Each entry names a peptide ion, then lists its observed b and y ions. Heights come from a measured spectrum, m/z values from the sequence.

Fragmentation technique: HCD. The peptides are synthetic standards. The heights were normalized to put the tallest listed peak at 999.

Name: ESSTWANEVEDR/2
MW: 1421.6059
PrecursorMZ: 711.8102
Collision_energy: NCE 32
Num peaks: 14
175.119 240 y1
217.082 80 b2
290.146 150 y2
304.114 20 b3
405.162 20 b4
419.188 160 y3
509.733 20 y8²⁺
518.257 210 y4
647.299 150 y5
761.342 549 y6
832.380 999 y7
1018.459 539 y8
1119.506 160 y9
1206.539 110 y10

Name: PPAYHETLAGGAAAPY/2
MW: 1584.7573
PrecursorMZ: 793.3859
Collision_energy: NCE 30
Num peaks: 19
279.134 999 y2
350.171 70 y3
455.227 20 b8²⁺
490.745 40 b9²⁺
519.256 20 b10²⁺
547.767 240 b11²⁺
566.272 20 b5
583.285 380 b12²⁺
618.804 170 b13²⁺
654.323 20 b14²⁺
695.315 20 b6
796.362 20 b7
909.446 40 b8
980.484 60 b9
1037.505 20 b10
1094.526 30 b11
1165.564 60 b12
1236.601 120 b13
1307.638 380 b14

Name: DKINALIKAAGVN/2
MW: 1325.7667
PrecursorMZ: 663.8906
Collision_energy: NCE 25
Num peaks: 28
133.061 90 y1
232.129 30 y2
244.129 200 b2
289.151 40 y3
328.192 10 b6²⁺
357.213 170 b3
360.188 30 y4
431.225 40 y5
471.256 50 b4
484.300 10 b9²⁺
519.819 40 b10²⁺
542.293 130 b5
548.330 20 b11²⁺
559.320 160 y6
597.864 260 b12²⁺
606.377 100 y12²⁺
655.377 999 b6
672.404 160 y7
768.461 190 b7
785.488 110 y8
856.525 70 y9
896.556 30 b8
967.594 30 b9
970.568 170 y10
1038.631 60 b10
1083.652 100 y11
1095.652 20 b11
1194.720 30 b12

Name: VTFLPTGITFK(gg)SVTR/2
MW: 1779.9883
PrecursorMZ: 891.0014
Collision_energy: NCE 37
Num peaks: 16
175.119 40 y1
201.123 80 b2
276.167 20 y2
348.192 60 b3
375.235 20 y3
462.267 60 y4
660.867 50 y11²⁺
704.405 70 y5
851.473 90 y6
952.521 250 y7
1065.605 60 y8
1122.627 170 y9
1223.674 140 y10
1320.727 999 y11
1433.811 40 y12
1580.880 20 y13

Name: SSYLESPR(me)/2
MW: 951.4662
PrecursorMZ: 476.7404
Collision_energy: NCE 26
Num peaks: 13
175.071 130 b2
189.135 20 y1
286.187 60 y2
308.177 30 y5²⁺
338.135 210 b3
373.219 340 y3
389.708 160 y6²⁺
451.219 40 b4
502.262 999 y4
580.261 10 b5
615.346 809 y5
778.409 350 y6
865.441 10 y7

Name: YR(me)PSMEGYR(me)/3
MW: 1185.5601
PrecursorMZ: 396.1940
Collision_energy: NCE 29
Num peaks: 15
176.603 10 y2²⁺
189.135 400 y1
205.113 30 y3²⁺
259.640 40 b4²⁺
325.160 40 b5²⁺
334.187 170 b2
352.198 150 y2
409.219 999 y3
431.240 10 b3
512.256 50 y8²⁺
518.272 769 b4
538.262 799 y4
649.313 300 b5
669.302 80 y5
756.334 50 y6

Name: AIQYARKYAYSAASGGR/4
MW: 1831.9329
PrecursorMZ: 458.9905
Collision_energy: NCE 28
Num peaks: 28
175.119 60 y1
185.128 160 b2
188.601 140 y4²⁺
224.119 50 y5²⁺
232.140 60 y2
289.162 450 y3
313.187 130 b3
376.194 999 y4
439.231 10 b11³⁺
447.231 470 y5
476.250 40 b4
497.777 10 b8²⁺
507.592 20 y14³⁺
518.268 90 y6
533.296 20 b9²⁺
547.287 20 b5
550.278 160 y15³⁺
553.614 20 b16³⁺
587.973 30 y16³⁺
605.300 70 y7
614.827 30 b10²⁺
658.343 70 b11²⁺
679.352 10 y13²⁺
693.862 80 b12²⁺
703.389 20 b6
729.380 20 b13²⁺
768.363 20 y8
881.455 10 y16²⁺